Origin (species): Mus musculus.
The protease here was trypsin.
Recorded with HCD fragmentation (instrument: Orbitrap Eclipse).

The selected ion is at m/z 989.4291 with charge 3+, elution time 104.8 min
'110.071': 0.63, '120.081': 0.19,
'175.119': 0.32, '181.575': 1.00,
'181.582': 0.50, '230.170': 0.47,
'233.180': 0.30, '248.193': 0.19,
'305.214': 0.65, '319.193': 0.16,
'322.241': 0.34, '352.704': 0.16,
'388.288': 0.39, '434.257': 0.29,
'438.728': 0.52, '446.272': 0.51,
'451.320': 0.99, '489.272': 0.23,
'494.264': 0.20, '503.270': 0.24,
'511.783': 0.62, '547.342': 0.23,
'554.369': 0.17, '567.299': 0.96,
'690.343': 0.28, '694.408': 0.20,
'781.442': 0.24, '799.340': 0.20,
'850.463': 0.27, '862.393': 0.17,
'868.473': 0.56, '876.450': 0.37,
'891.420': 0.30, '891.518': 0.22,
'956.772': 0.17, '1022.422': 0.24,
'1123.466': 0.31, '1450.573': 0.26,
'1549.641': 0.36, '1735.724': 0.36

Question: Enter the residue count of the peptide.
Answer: Number of residues: 22.

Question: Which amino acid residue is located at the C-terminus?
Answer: Arginine (R).

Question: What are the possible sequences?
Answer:
- [+304.2071]-ELFSSHQWVS[+79.9663]EETC[+57.0215]GDEDSLAR 0.95
- [+304.2071]-ELFSSHQWVSEET[+79.9663]C[+57.0215]GDEDSLAR 0.05
The doubt is over which residue is modified.

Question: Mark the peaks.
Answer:
175.119,y1
446.272,y4
690.343,y6
862.393,y8
1022.422,y9
1123.466,y10
434.257,b1
547.342,b2
694.408,b3
781.442,b4
868.473,b5
503.270,b6^2+
567.299,b7^2+
1450.573,y13-H3PO4
1549.641,y14-H3PO4
1735.724,y15-H3PO4
850.463,b5-H2O
494.264,b6-H2O^2+
956.772,prec-H3PO4^3+
110.071,imm(H)
120.081,imm(F)
305.214,cleaved tag

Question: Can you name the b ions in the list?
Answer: b1, b2, b3, b4, b5, b6 and b7.

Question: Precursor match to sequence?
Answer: The error is -3.6 ppm relative to the theoretical m/z of 989.4327.